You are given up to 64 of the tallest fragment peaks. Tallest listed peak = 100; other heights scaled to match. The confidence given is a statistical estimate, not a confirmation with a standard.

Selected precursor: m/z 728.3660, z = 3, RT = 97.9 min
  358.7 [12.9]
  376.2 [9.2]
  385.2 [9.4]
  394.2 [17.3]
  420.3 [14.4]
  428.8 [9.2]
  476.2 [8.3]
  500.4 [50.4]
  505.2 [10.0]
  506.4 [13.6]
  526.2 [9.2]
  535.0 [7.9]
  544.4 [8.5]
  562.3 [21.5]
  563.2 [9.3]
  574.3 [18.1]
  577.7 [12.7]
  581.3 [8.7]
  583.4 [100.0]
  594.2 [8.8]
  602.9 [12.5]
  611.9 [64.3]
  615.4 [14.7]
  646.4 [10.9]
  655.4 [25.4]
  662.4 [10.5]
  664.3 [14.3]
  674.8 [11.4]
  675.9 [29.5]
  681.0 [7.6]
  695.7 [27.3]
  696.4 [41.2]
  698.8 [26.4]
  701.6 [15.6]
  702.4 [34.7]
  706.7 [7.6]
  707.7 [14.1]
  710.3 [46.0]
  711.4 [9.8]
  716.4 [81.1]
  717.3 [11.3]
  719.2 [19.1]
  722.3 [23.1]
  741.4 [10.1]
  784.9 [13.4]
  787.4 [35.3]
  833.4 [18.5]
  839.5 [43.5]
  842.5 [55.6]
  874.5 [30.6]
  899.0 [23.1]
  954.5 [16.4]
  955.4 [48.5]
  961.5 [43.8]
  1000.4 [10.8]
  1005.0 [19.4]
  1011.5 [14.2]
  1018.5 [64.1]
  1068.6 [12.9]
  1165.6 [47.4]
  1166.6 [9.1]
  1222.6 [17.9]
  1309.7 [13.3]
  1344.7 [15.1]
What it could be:
1. (tmt)-TSSGPGASSGPGGDHSDLIVR - 0.99
PTMs: a TMT 6/10/11-plex tag on the N-terminus
Mass error: -2.5 ppm
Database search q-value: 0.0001
Protein's organism: Rattus norvegicus
Neutral mass: 2182.076 Da
What each peak is:
y11++ 583.4
b6+ 716.4
y12++ 611.9
b10+ 1018.5
b17++ 842.5
y4+ 500.4
b19++ 955.4
y11+ 1165.6
b9+ 961.5
y7+ 839.5
b7+ 787.4
y6+ 702.4
b8+ 874.5
y14++ 698.8
y13++ 655.4
b18++ 899.0
b4+ 562.3
b20++ 1005.0
b17-H2O++ 833.4
y11-H2O++ 574.3
y12+ 1222.6
y8+ 954.5
b14+ 1344.7
y5+ 615.4
y7++ 420.3
y9+ 1011.5
y9++ 506.4
b16++ 784.9
y13+ 1309.7
y10+ 1068.6
b6+ isotope 717.3
b15++ 741.4
b3+ 505.2
b4+ isotope 563.2
y11+ isotope 1166.6
y10++ 535.0

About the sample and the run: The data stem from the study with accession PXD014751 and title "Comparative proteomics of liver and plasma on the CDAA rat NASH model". In terms of species, the sample is from Rattus norvegicus. Conditions of this sample: strain: Han Wistar (RjHan:WI); time: 12 weeks on diet; diet: CDAA and CSAA animals mixed in one TMT plex. Protease used: trypsin. Acquisition details: instrument Orbitrap Fusion Lumos, fragmentation CID. Low-resolution MS/MS; allow 0.5 m/z on fragment masses.